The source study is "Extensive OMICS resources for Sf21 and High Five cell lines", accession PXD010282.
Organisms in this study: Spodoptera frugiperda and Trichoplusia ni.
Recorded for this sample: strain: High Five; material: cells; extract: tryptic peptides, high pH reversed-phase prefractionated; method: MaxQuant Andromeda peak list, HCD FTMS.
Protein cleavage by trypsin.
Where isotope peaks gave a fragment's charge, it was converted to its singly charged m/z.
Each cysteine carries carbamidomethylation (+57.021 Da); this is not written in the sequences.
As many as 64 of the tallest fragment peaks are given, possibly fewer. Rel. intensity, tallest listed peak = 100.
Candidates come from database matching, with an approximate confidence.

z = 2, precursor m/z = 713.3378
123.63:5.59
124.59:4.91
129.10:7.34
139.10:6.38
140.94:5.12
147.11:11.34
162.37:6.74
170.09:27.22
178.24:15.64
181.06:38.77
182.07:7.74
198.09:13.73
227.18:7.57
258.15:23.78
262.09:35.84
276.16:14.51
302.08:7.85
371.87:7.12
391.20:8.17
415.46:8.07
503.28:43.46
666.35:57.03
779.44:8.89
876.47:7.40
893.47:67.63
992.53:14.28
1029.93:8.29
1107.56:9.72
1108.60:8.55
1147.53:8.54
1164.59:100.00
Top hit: NM(+15.99)GDVNLYNIEK
Est. probability: 0.99
Other contenders: none found
Mods: oxidation on M2; Precursor mass error: +0.3 ppm; Matched intensity: 70%; Bond coverage: 9 of 11; Organism: Trichoplusia ni; Observed mass: 1424.661 Da
Assigned peaks: [(147.11, "y1 +K"), (276.16, "y2 +E"), (503.28, "y4 +NI"), (666.35, "y5 +Y"), (779.44, "y6 +L"), (893.47, "y7 +N"), (992.53, "y8 +V"), (1107.56, "y9 +D"), (1164.59, "y10 +G"), (262.09, "b2 +NM(+15.99)"), (129.10, "y1-18"), (258.15, "y2-18"), (198.09, "b2-64"), (302.08, "b3-17")]